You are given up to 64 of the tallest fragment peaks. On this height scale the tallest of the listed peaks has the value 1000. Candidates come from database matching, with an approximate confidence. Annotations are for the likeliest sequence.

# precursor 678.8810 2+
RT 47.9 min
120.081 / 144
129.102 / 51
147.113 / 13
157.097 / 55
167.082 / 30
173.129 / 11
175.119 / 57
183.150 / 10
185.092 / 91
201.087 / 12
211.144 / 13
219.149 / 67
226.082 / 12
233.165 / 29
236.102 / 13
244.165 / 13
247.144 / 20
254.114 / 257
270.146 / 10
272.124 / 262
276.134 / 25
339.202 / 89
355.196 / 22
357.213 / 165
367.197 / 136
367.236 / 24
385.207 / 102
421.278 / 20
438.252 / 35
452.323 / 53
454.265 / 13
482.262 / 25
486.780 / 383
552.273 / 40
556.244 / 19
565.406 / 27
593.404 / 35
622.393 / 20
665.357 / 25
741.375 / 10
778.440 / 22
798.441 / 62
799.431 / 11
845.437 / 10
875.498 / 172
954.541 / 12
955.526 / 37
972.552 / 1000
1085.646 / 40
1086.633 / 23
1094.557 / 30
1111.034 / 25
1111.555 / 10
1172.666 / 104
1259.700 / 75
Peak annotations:
y1 +R: 175.119
y4 +VYD: 552.273
y5 +I: 665.357
y6 +L: 778.440
y7 +P: 875.498
y7 2+: 438.252
y8 +P: 972.552
y8 2+: 486.780
y9 +L: 1085.646
y10 +S: 1172.666
y11 +S: 1259.700
b2 +PS: 185.092
b3 +S: 272.124
b4 +L: 385.207
b5 +P: 482.262
y8-H2O: 954.541
y8-NH3: 955.526
b2-H2O: 167.082
b3-H2O: 254.114
b4-H2O: 367.197
a2: 157.097
a4: 357.213
a5: 454.265
internal LP-CO: 183.150
internal LP: 211.144
internal LPPL: 421.278
Sequence: PSSLPPLIVYDR - confident, 99%
Modifications: none; Elemental formula: C63H101N15O18; Monoisotopic mass: 1355.7449 Da; Bonds covered: 9 of 11; From protein: ADP-ribosylation factor-binding protein GGA2 (GGA2, Q9UJY4); Neutral mass: 1355.747 Da; Stretches of unproven order: V9-D11

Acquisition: The biological material was derived from Homo sapiens. Digestion enzyme: trypsin. Fragmentation method: HCD.